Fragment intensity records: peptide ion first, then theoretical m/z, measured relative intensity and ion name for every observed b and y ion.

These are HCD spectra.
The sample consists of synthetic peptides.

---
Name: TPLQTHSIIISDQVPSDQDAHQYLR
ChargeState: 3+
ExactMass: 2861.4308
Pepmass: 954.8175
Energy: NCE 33
moz: [175.119, 199.108, 288.203, 312.192, 358.696, 451.266, 496.282, 515.757, 573.270, 579.325, 616.786, 665.313, 678.357, 714.847, 716.384, 717.883, 765.389, 767.417, 787.421, 878.473, 902.448, 991.557, 1030.506, 1104.641, 1145.533, 1161.577, 1232.565, 1306.700, 1329.618, 1332.672, 1428.687, 1434.759, 1533.827]
i: [11, 2, 4, 2, 3, 14, 4, 2, 8, 16, 8, 60, 5, 3, 11, 2, 7, 3, 23, 13, 6, 20, 15, 15, 5, 3, 13, 5, 100, 5, 4, 5, 3]
annotation: ["y1", "b2", "y2", "b3", "y5^2", "y3", "b9^2", "y8^2", "y9^2", "y4", "y10^2", "y11^2", "b6", "y12^2", "y5", "b13^2", "b7", "b14^2", "y6", "b8", "y7", "b9", "y8", "b10", "y9", "y20^2", "y10", "b12", "y11", "y23^2", "y12", "b13", "b14"]

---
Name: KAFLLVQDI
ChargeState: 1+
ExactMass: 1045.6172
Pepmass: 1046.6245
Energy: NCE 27
moz: [347.208, 375.187, 460.292, 573.376, 587.340, 672.444, 800.503, 847.492, 915.530]
i: [7, 8, 23, 69, 4, 100, 39, 5, 94]
annotation: ["b3", "y3", "b4", "b5", "y5", "b6", "b7", "y7", "b8"]

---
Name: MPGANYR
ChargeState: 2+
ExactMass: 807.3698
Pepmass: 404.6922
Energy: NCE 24
moz: [175.119, 229.101, 286.122, 338.182, 339.172, 357.159, 452.225, 523.262, 580.284, 677.337]
i: [2, 3, 1, 1, 100, 1, 3, 4, 38, 56]
annotation: ["y1", "b2", "b3", "y2", "y6^2", "b4", "y3", "y4", "y5", "y6"]

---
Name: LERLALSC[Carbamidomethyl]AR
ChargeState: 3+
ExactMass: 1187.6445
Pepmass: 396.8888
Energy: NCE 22
moz: [175.119, 200.121, 203.597, 243.134, 246.156, 247.113, 256.663, 292.182, 303.655, 348.724, 392.240, 399.235, 406.187, 472.255, 473.766, 493.219, 512.319, 538.287, 583.356, 606.303, 677.340, 696.440, 783.472, 790.424]
i: [3, 1, 3, 2, 10, 17, 2, 12, 9, 6, 4, 5, 32, 1, 19, 100, 6, 61, 71, 21, 2, 16, 2, 1]
annotation: ["y1", "b3^2", "y3^2", "b2", "y2", "y4^2", "b4^2", "b5^2", "y5^2", "b6^2", "b7^2", "b3", "y3", "b8^2", "y8^2", "y4", "b4", "y9^2", "b5", "y5", "y6", "b6", "b7", "y7"]

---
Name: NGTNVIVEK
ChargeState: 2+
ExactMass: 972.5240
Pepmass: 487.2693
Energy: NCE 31
moz: [147.113, 172.072, 273.119, 276.155, 375.224, 387.162, 401.737, 486.231, 488.308, 587.376, 701.419, 802.467, 859.488]
i: [52, 35, 18, 63, 100, 3, 2, 8, 97, 45, 89, 42, 36]
annotation: ["y1", "b2", "b3", "y2", "y3", "b4", "y7^2", "b5", "y4", "y5", "y6", "y7", "y8"]

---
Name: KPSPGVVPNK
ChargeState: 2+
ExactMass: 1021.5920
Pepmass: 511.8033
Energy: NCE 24
moz: [147.113, 226.155, 313.187, 355.713, 358.208, 447.756, 457.277, 566.330, 665.398, 710.420, 797.452, 876.494, 894.504]
i: [23, 38, 19, 11, 100, 56, 19, 21, 99, 37, 47, 28, 61]
annotation: ["y1", "b2", "b3", "y7^2", "y3", "y9^2", "y4", "b6", "b7", "y7", "y8", "b9", "y9"]

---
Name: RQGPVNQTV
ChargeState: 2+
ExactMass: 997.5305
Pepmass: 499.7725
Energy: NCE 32
moz: [118.086, 219.134, 220.124, 269.658, 285.167, 326.680, 342.188, 347.193, 390.709, 439.241, 441.233, 461.235, 538.310, 652.353, 780.411, 881.459]
i: [14, 36, 6, 6, 15, 16, 37, 2, 21, 6, 11, 1, 100, 79, 61, 8]
annotation: ["y1", "y2", "b4^2", "b5^2", "b2", "b6^2", "b3", "y3", "b7^2", "b4", "b8^2", "y4", "b5", "b6", "b7", "b8"]

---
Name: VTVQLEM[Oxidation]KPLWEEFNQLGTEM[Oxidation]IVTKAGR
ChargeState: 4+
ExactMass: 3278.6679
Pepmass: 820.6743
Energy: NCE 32
moz: [175.119, 201.123, 232.140, 303.178, 428.250, 431.272, 446.258, 473.257, 510.779, 532.320, 541.334, 561.303, 589.814, 631.389, 646.356, 670.377, 671.365, 710.385, 735.887, 744.473, 767.406, 800.408, 840.941, 873.942, 891.508, 905.462, 913.788, 945.507, 951.482, 969.983, 994.168, 1020.551, 1027.191, 1051.535, 1063.023, 1121.598, 1155.644, 1168.091, 1178.620, 1291.704]
i: [21, 100, 24, 45, 24, 29, 19, 8, 10, 76, 14, 18, 86, 63, 57, 13, 14, 26, 7, 33, 36, 19, 29, 9, 24, 29, 9, 15, 18, 22, 12, 19, 9, 9, 10, 20, 16, 48, 76, 23]
annotation: ["y1", "b2", "y2", "y3", "b4", "y4", "y8^2", "b8^2", "y9^2", "y5", "b5", "y10^2", "y11^2", "y6", "y12^2", "b6", "b11^2", "y13^2", "b12^2", "y7", "y14^2", "b13^2", "y15^2", "b14^2", "y8", "y16^2", "y23^3", "b8", "y24^3", "y17^2", "y25^3", "y9", "y26^3", "b17^2", "y18^2", "y10", "b10", "y20^2", "y11", "y12"]

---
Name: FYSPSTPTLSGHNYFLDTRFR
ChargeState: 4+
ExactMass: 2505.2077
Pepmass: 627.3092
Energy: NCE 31
moz: [175.119, 290.172, 311.139, 398.171, 504.916, 559.293, 576.294, 579.336, 608.644, 616.315, 642.327, 684.844, 703.689, 713.355, 732.699, 756.871, 807.447, 813.413, 863.937, 912.463, 962.987, 1006.503]
i: [12, 60, 53, 16, 3, 8, 4, 13, 58, 11, 22, 6, 21, 19, 10, 21, 5, 15, 14, 100, 11, 19]
annotation: ["y1", "y4^2", "b2", "b3", "y12^3", "y8^2", "y14^3", "y4", "y15^3", "y9^2", "y16^3", "y10^2", "y18^3", "y11^2", "y19^3", "y12^2", "y6", "y13^2", "y14^2", "y15^2", "y16^2", "y17^2"]

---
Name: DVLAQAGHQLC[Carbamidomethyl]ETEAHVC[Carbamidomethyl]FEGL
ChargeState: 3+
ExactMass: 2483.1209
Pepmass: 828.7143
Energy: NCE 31
moz: [132.102, 189.123, 215.103, 318.166, 328.187, 399.224, 527.282, 598.320, 625.265, 792.400, 846.871, 880.905, 920.458, 930.439, 1010.454, 1033.542, 1078.978, 1083.988, 1135.520, 1148.510, 1177.020]
i: [81, 100, 61, 9, 40, 20, 6, 11, 7, 8, 8, 35, 9, 19, 31, 15, 13, 11, 10, 52, 17]
annotation: ["y1", "y2", "b2", "y3", "b3", "b4", "b5", "b6", "y5", "b8", "y14^2", "b16^2", "b9", "b17^2", "b18^2", "b10", "y19^2", "b19^2", "y20^2", "b20^2", "b21^2"]